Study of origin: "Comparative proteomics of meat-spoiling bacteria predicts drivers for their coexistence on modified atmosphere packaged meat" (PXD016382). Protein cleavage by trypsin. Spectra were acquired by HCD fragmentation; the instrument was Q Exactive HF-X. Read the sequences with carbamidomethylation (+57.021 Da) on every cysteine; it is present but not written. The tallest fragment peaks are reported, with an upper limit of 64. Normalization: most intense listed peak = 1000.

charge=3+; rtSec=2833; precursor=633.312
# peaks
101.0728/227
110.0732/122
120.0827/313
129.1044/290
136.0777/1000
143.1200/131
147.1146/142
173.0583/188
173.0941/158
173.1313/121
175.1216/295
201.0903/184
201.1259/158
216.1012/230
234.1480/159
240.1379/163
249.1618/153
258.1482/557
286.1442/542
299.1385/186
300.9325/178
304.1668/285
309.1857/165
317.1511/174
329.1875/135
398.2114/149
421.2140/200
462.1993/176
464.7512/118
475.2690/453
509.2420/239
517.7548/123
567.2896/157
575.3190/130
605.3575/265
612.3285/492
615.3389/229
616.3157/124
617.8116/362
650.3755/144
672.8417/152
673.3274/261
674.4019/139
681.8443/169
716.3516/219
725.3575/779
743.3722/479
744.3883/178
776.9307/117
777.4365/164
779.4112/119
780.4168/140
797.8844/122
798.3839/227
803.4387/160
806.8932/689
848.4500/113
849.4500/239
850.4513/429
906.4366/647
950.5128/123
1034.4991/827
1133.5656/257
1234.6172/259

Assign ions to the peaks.
y1 (175.1216), y4 (475.2690), y5 (612.3285), y6 (743.3722), y7 (906.4366), y8 (1034.4991), y8^2+ (517.7548), y9 (1133.5656), y9^2+ (567.2896), y10 (1234.6172), y10^2+ (617.8116), y11^2+ (681.8443), y12^2+ (725.3575), y13^2+ (806.8932), b2 (173.0583), b3 (286.1442), y8-NH3^2+ (509.2420), y11-H2O^2+ (672.8417), y11-NH3^2+ (673.3274), y12-H2O^2+ (716.3516), y13-H2O^2+ (797.8844), y13-NH3^2+ (798.3839), a3 (258.1482), int(TV-CO) (173.1313), int(TV) (201.1259), int(SQ) (216.1012), int(SQT-H2O) (299.1385), int(SQT) (317.1511), int(QTV) (329.1875), int(GIYS) (421.2140), imm Q (101.0728), imm H (110.0732), imm Y (136.0777)

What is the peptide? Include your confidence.
N(+0.98)GIYSQTVQYMHSNVR - 95%

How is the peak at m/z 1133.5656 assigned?
The signal at m/z 1133.5656 is annotated y9: the last 9 residues (VQYMHSNVR), charge 1+.

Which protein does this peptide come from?
Aminopeptidase (BTBSAS_200005, A0A1D2L015, Brochothrix thermosphacta), residues 111 to 126.

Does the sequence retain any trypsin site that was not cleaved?
No site was missed.

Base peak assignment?
The peak at m/z 136.0777 is imm Y: the immonium ion of tyrosine.